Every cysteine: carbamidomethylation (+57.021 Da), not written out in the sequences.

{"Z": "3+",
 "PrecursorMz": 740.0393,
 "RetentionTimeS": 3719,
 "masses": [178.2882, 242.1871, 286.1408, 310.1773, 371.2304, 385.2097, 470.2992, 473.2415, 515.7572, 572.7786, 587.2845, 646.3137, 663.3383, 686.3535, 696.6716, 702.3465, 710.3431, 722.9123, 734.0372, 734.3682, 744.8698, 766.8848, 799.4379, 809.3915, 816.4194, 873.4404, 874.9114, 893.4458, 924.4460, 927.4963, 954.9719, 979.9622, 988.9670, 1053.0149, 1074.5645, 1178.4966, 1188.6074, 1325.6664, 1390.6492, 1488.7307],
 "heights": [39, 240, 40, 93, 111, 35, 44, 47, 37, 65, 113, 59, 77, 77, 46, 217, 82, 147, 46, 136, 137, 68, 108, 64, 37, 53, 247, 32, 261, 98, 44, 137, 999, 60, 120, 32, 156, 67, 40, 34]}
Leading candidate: LKEVMEYHNFQLVNYYK - secure, 99%
Mods: none
Molecular formula: C104H152N24O28S
Error: +1.4 ppm
Intensity explained: 92%
Bond coverage: 15 of 16
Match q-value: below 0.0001
Precursor neutral mass: 2217.096 Da
Stretches of unproven order: Y16-K17
Explained peaks:
242.1871,b2+
310.1773,y2+
371.2304,b3+
470.2992,b4+
473.2415,y3+
515.7572,b8++
572.7786,b9++
587.2845,y4+
646.3137,b10++
663.3383,y10++
686.3535,y5+
702.3465,y16+++
710.3431,b11++
734.0372,precursor-H2O+++
734.3682,precursor-NH3+++
744.8698,y11++
766.8848,b12++
799.4379,y6+
809.3915,y12++
816.4194,b13++
873.4404,b14++
874.9114,y13++
893.4458,b7+
924.4460,y14++
927.4963,y7+
954.9719,b15++
979.9622,y15-H2O++
988.9670,y15++
1053.0149,y16++
1074.5645,y8+
1188.6074,y9+
1325.6664,y10+
1488.7307,y11+

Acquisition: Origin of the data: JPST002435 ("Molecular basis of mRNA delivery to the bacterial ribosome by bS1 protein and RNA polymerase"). This one is from Escherichia coli. Sample conditions: fraction: peptide SEC fraction 10. The digestion used trypsin. Acquired on Orbitrap Fusion Lumos with HCD.